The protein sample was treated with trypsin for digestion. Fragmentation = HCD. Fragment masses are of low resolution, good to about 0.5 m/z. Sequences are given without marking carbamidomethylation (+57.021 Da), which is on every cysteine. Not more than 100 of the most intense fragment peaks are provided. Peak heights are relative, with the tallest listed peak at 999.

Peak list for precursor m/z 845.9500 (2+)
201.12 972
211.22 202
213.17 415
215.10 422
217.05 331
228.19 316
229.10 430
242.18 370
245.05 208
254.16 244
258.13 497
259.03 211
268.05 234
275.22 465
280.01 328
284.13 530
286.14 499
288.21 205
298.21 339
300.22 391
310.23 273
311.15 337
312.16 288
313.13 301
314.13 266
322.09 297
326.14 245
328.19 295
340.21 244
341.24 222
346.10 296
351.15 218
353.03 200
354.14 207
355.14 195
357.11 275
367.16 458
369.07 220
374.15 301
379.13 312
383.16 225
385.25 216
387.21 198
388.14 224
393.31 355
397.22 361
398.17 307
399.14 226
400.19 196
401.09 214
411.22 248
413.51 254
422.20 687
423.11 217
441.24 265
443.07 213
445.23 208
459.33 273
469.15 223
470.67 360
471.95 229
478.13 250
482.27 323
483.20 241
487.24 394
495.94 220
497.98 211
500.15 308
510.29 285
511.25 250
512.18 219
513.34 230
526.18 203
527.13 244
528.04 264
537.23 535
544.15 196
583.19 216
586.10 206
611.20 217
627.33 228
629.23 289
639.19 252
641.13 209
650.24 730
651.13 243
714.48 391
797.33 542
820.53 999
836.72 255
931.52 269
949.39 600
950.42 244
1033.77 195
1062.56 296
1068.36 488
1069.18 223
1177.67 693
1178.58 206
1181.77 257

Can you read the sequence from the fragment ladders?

The uncharged mass of the precursor at m/z 845.9500 (2+) is 1689.885 Da.

From a start of water plus a proton (19.018), the y ions read from the C-terminal end:
y2 275.22: +256.20 = tentatively K/Q + K/Q
y3 422.20: +146.98 = F
y4 537.23: +115.03 = D
y5 650.24: +113.01 = L/I
y7 820.53: +170.29 = possibly A + V, or G + L/I
y8 949.39: +128.86 = E
y9 1062.56: +113.17 = L/I
y10 1177.67: +115.11 = D
Whole peptide (MH+) minus the last y ion: 513.22 = a gap that this step does not resolve

b ladder, read from the N-terminal end, beginning with a proton (1.007):
b 284.13: +283.12 = possibly P + W
b 385.25: +101.12 = T
b 629.23: +243.98 = possibly D + E, or F + P, or L/I + M, or M(+15.99) + P

Across the two ladders, b 385.25 to the complement of y 1177.67: 128.98 = E

These singly charged ions give only part of the sequence: <gap 283.12>TEDLE<gap 170.29>LDF<gap 256.20>. L = Leu or Ile.

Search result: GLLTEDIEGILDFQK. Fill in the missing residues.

The gap of 283.12 is GLL, calculated 283.190.
The gap of 170.29 is GI, calculated 170.106.
The gap of 256.20 is QK, calculated 256.154.
The peptide's calculated mass is 1689.883 Da.

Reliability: firm, 99%
Ion assignments:
y7+: 820.53
y5+: 650.24
y10+: 1177.67
y3+: 422.20
y8+: 949.39
y4+: 537.23
b3+: 284.13
y2+: 275.22
b4-H2O+: 367.16
y9+: 1062.56
b6+: 629.23
y8+ isotope: 950.42
y5+ isotope: 651.13
y3+ isotope: 423.11
b6-H2O+: 611.20
b4+: 385.25
y10+ isotope: 1178.58